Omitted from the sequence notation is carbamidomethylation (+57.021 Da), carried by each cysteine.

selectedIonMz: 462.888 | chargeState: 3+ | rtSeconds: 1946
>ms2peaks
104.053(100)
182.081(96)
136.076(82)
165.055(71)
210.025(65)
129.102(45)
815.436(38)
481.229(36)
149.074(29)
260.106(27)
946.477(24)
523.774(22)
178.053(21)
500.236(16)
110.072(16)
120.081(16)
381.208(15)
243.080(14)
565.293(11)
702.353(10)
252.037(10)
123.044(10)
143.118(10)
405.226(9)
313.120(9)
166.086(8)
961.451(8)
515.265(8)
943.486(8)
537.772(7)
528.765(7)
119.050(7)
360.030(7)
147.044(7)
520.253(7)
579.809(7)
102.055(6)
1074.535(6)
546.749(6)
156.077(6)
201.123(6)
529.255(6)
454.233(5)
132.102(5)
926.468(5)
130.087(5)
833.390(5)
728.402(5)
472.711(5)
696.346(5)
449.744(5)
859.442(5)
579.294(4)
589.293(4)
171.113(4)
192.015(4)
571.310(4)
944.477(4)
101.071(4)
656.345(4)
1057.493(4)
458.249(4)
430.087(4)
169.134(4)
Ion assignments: y1 = 182.081, y2 = 313.120, b2 = 260.106, b9 = 961.451, b9 2+ = 481.229, b10 = 1074.535, b10 2+ = 537.772, b2-NH3 = 243.080, b9-NH3 2+ = 472.711, b10-H2O 2+ = 528.765, b10-NH3 2+ = 529.255, imm Q = 101.071, imm M = 104.053, imm Y = 136.076
Sequence: MQSGRKGTDIMY
How sure: 90%
Calculated monoisotopic mass: 1385.6432 Da
Explained intensity: 40%
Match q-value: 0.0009
Source protein: ADP/ATP translocase 2 (SLC25A5, P05141)
Position in protein: 240-251
Neutral mass: 1385.642 Da
Termini: one end was not made by the enzyme

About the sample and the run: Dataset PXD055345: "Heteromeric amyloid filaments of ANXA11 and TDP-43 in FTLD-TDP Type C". Biological source: Homo sapiens. Sample conditions: material: prefrontal cortex, sarkosyl-insoluble filament extract; clinical group: FTLD-TDP type C; extract: sarkosyl-insoluble, chymotrypsin digest; fraction: 3. Protease: chymotrypsin. The fragmentation method was HCD, and the measurements were made on Q Exactive Plus.